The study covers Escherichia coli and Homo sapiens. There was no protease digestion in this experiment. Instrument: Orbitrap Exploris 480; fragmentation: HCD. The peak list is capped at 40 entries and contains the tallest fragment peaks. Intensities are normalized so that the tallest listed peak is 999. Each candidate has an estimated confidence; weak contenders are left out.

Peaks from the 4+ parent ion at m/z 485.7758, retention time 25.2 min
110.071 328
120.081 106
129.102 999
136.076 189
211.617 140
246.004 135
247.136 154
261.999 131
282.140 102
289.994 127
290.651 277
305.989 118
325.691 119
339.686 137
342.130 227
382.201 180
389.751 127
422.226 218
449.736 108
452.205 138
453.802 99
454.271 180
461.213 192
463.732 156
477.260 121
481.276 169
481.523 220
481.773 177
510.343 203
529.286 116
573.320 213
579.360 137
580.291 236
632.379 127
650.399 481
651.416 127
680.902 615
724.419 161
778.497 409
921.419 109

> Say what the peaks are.
110.071 immonium H; 136.076 immonium Y; 211.617 b3²⁺; 247.136 b4²⁺; 282.140 b5-NH3²⁺; 290.651 b5²⁺; 342.130 internal PED; 389.751 y6²⁺; 422.226 b3; 452.205 b8-H2O²⁺; 453.802 y7²⁺; 454.271 y11³⁺; 461.213 b8²⁺; 481.276 precursor-H2O⁴⁺; 481.523 precursor-NH3⁴⁺; 481.773 precursor-NH3⁴⁺ isotope; 510.343 y8²⁺; 579.360 y4; 580.291 b5; 632.379 y10²⁺; 650.399 y5; 680.902 y11²⁺; 724.419 y12²⁺; 778.497 y6; 921.419 b8

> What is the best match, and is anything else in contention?
QRHASPEDIKKAYRKL
Estimated confidence: 99%